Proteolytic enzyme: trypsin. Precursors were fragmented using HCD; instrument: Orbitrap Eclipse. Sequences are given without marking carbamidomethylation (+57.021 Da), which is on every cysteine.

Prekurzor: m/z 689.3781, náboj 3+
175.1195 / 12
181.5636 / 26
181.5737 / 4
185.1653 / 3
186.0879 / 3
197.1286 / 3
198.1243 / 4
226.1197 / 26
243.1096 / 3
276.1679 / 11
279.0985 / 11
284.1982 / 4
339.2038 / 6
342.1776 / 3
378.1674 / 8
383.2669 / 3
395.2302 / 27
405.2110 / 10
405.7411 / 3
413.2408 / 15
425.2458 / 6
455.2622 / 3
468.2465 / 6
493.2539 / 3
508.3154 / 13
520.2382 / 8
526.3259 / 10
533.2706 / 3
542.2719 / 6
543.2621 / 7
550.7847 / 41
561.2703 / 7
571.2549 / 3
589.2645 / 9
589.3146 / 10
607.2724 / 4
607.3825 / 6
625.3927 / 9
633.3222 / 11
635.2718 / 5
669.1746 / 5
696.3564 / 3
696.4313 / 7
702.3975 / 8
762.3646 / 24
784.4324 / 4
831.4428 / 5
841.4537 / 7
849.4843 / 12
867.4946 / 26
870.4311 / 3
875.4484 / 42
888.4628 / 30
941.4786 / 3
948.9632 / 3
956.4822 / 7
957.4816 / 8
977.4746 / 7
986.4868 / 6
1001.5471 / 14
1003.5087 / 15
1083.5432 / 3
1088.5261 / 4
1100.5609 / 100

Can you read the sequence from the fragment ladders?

The precursor's neutral mass is 2065.112 Da, given m/z 689.3781 and charge 3+.

y series | from C-terminus | start H2O + H+ (19.018):
y1 175.1195: +156.1017 = R
y2 276.1679: +101.0484 = T
y3 405.2110: +129.0431 = E
y4 520.2382: +115.0272 = D
y5 633.3222: +113.0840 = L/I
y6 762.3646: +129.0424 = E
y7 875.4484: +113.0838 = L/I
y8 1003.5087: +128.0603 = Q
y9 1100.5609: +97.0522 = P
From the last y ion to the intact peptide (MH+): 965.56 = unidentified residues

The b ladder begins at 1.007 (a proton) and is read from the N-terminus:
b ion 413.2408: +412.2335 = unidentified residues
b ion 526.3259: +113.0851 = L/I
b ion 625.3927: +99.0668 = V
b ion 696.4313: +71.0386 = A
b ion 867.4946: +171.0633 = a gap (could be G + N, in either order)

b 867.4946 plus y 1100.5609 differs from the neutral mass plus two protons by 99.07 = V

Result: <gap 412.2335>LVA<gap 171.0633>VPQLELDETR, incomplete where a mass is shown. Any L could be I.

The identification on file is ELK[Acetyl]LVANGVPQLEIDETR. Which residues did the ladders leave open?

- ELK[Acetyl]: calculated 412.232, observed 412.2335
- NG: calculated 171.064, observed 171.0633
The peptide's calculated mass is 2065.106 Da.

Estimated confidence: high, 95%
Also possible: [Acetyl]-ELKLVANGVPQLEIDETR (very low, 5%)
Assignments for the leading candidate: 1100.5609 = y9, 875.4484 = y7, 550.7847 = y9++, 395.2302 = b3-H2O, 226.1197 = internal-PQ, 867.4946 = b8, 762.3646 = y6, 413.2408 = b3, 1003.5087 = y8, 508.3154 = b4-H2O, 175.1195 = y1, 849.4843 = b8-H2O, 633.3222 = y5, 276.1679 = y2, 405.2110 = y3, 526.3259 = b4, 625.3927 = b5, 520.2382 = y4, 696.4313 = b6, 542.2719 = y9-NH3++, 607.3825 = b5-H2O, 339.2038 = internal-PQL, 425.2458 = b8-H2O++, 986.4868 = y8-NH3, 468.2465 = internal-PQLE, 198.1243 = internal-PQ-CO, 284.1982 = internal-LK[Acetyl], 383.2669 = internal-K[Acetyl]LV, 342.1776 = internal-VANG, 493.2539 = y8-H2O++, 243.1096 = internal-ANG, 186.0879 = internal-AN, 1083.5432 = y9-NH3, 197.1286 = internal-VP, 696.3564 = internal-PQLEID, 405.7411 = b7++